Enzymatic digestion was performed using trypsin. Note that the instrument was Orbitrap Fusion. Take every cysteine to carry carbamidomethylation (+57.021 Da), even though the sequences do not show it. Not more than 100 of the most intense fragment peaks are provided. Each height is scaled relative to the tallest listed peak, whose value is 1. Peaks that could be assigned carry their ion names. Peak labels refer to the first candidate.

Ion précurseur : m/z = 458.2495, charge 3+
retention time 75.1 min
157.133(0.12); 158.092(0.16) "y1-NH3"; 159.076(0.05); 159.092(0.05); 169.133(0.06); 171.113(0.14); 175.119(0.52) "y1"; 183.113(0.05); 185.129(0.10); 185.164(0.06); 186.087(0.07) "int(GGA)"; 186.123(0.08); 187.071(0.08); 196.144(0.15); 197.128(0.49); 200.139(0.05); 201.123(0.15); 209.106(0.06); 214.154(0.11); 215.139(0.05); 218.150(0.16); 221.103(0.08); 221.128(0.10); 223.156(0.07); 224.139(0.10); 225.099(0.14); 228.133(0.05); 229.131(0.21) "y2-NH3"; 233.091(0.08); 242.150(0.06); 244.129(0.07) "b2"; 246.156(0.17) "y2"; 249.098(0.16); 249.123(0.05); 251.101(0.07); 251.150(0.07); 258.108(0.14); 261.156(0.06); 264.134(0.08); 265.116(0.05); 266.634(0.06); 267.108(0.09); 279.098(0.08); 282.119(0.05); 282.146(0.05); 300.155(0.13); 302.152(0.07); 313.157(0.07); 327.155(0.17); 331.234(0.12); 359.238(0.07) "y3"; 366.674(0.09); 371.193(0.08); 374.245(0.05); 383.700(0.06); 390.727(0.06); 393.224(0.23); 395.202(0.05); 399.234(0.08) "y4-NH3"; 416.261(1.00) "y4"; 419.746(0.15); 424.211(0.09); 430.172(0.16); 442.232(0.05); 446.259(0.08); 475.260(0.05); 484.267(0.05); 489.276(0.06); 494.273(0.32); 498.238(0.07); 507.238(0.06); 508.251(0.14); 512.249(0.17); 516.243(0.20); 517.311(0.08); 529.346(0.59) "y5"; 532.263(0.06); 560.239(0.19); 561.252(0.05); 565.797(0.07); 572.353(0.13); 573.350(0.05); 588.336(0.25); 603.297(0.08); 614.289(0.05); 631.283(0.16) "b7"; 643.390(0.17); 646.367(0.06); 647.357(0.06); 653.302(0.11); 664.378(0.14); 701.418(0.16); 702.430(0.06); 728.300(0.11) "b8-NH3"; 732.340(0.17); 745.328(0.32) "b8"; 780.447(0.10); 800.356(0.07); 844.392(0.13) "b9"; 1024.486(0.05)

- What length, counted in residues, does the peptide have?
  Residue count: 14.

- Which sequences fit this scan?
  1) KDMGGAANVLGLAR, probability 99%
Likely interfering peptide: QIYEHLAADLAK, charge 3, m/z 457.91; its peaks: 218.150 y2, 242.150 b2, 331.234 y3, 446.259 y4, 588.336 y6, 701.418 y7